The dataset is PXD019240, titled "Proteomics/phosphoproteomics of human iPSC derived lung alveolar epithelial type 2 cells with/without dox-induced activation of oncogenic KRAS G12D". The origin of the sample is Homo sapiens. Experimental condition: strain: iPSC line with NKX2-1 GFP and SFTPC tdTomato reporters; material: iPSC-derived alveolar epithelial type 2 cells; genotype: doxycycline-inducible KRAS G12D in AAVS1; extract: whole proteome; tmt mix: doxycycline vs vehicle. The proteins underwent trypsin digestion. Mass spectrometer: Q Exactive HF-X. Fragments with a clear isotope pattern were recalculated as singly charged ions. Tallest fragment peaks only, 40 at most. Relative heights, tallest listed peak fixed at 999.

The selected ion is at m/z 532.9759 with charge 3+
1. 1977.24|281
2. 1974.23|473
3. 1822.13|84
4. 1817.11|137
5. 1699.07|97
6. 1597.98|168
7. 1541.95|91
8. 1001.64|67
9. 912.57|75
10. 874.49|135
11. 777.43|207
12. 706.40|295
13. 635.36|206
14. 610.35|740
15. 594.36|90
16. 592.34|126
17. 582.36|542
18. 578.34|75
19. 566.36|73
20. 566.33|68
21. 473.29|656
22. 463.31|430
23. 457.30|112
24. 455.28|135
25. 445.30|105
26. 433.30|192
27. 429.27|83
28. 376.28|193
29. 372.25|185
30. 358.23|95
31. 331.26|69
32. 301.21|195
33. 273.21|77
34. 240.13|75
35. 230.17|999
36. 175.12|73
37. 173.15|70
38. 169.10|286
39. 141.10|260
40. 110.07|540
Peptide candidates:
#1 [TMT6plex]-AATHIPAAGDSK[TMT6plex] (prob. 0.99)
Elemental formula: C64[13C]8H119N17[15N]2O21
Mass error: +1.4 ppm
Backbone bonds with an ion: 11 of 11
Protein: Band 4.1-like protein 5 (EPB41L5, Q9HCM4)
Protein positions: 29-40
Observed mass: 1595.906 Da
Order not fixed by the main ion series: none
Matched peaks:
230.17	cleaved tag
610.35	b4
473.29	b3
582.36	a4
110.07	H immonium
463.31	y2
706.40	y5
169.10	internal-PA
141.10	internal-PA-28
777.43	y6
635.36	y4
301.21	b1
376.28	y1
372.25	b2
874.49	y7
455.28	b3-18
592.34	b4-18
445.30	a3
273.21	a1
240.13	internal-PAA
578.34	y3